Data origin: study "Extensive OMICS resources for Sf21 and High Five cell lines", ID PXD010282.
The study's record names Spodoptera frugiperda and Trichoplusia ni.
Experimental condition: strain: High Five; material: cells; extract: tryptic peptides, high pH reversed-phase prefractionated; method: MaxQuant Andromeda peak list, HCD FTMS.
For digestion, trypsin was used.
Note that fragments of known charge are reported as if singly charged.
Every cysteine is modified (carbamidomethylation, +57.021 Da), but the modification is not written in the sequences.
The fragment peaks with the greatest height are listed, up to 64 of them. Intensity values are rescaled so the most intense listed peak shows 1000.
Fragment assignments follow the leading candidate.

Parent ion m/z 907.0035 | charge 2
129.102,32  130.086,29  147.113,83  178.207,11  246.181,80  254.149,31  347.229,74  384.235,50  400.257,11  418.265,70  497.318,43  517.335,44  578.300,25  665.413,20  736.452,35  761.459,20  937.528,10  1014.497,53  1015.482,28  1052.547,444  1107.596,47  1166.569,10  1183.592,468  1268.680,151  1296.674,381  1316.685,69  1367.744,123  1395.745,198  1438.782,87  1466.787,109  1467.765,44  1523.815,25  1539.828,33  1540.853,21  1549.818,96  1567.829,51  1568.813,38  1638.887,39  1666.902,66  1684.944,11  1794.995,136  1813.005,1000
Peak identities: 147.11 = y1, 246.18 = y2, 347.23 = y3, 418.27 = y4, 517.34 = y5, 761.46 = y7, 1316.69 = y14, 384.24 = b3, 497.32 = b4, 665.41 = b6, 736.45 = b7, 937.53 = b10, 1052.55 = b11, 1183.59 = b12, 1296.67 = b13, 1395.75 = b14, 1466.79 = b15, 1567.83 = b16, 1666.90 = b17, 129.10 = y1-18, 130.09 = y1-17, 400.26 = y4-18, 1166.57 = b12-17, 1549.82 = b16-18, 1268.68 = a13, 1367.74 = a14, 1438.78 = a15, 1539.83 = a16, 1813.01 = p
Top candidate: LNRLPAAGSGDMIVATVK
Certainty: 0.99
Monoisotopic mass: 1811.9928 Da; Precursor mass error: -0.2 ppm; Backbone bonds with an ion: 12 of 17; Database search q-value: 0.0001; Source protein: Large ribosomal subunit protein uL14 (LOC118279949, Q962Y9); Species: Spodoptera frugiperda